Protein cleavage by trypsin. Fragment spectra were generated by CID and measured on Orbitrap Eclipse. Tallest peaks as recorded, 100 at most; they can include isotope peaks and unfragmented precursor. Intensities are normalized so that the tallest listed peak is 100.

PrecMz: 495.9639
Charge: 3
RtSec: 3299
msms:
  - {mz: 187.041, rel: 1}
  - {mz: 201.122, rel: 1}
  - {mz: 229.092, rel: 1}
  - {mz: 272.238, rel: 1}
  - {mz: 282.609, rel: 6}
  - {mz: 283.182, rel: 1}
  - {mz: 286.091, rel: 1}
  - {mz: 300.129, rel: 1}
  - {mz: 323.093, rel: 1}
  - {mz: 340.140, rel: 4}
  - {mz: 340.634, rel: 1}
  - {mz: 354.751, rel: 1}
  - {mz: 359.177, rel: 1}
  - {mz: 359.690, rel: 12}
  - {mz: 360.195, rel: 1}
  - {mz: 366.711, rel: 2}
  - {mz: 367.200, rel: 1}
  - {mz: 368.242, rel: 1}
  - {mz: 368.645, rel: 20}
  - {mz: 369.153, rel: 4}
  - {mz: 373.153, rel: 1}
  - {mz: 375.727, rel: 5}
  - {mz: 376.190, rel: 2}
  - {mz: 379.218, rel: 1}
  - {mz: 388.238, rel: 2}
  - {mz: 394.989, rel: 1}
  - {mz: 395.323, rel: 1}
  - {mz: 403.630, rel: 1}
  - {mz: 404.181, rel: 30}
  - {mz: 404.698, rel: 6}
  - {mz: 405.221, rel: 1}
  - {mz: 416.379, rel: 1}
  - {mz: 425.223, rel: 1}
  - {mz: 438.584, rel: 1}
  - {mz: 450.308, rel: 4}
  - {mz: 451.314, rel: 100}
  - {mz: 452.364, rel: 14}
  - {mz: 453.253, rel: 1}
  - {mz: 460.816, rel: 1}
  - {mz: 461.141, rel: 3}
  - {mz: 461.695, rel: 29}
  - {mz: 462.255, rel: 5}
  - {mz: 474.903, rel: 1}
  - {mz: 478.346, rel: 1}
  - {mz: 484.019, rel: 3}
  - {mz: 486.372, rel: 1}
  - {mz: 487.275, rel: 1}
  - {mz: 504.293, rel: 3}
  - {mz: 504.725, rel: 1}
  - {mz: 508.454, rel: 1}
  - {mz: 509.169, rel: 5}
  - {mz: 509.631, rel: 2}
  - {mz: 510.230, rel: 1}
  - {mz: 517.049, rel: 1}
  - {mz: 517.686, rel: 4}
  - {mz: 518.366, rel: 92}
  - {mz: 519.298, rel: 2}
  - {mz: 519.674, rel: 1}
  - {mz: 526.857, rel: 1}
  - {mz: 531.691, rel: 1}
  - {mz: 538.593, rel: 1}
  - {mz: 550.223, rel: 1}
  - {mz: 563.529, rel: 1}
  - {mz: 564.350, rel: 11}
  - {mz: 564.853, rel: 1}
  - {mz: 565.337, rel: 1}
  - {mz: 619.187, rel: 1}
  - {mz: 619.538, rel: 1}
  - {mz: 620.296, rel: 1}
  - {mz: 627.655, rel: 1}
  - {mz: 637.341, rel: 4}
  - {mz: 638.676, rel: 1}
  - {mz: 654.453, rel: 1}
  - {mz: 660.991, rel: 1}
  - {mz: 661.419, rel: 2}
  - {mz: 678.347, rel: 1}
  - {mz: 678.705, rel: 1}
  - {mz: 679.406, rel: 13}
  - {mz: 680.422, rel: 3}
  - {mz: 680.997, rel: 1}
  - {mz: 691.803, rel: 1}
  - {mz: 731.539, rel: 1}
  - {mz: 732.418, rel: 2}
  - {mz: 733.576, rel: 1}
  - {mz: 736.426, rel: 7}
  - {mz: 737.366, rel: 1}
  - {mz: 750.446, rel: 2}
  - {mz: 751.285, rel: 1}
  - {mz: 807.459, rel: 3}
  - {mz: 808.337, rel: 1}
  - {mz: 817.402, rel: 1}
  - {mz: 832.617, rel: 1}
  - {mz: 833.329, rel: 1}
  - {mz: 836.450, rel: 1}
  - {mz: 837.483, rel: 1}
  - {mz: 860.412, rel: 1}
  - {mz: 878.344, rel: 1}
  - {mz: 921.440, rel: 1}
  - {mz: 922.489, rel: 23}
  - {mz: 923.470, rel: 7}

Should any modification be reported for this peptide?
Yes, the peptide has a TMTpro tag on the N-terminus and a TMTpro tag on K9.

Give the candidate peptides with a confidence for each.
- [+304.2071]-TGSSVADIK[+304.2071] - 0.99

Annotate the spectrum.
ion	m/z
y1	451.31
y3	679.41
y4	750.45
y4 2+	375.73
b4	637.34
b5	736.43
b6	807.46
b7	922.49
y3-H2O	661.42

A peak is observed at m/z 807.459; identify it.
m/z 807.459, ion b6, the first 6 residues (TGSSVA), charge 1+.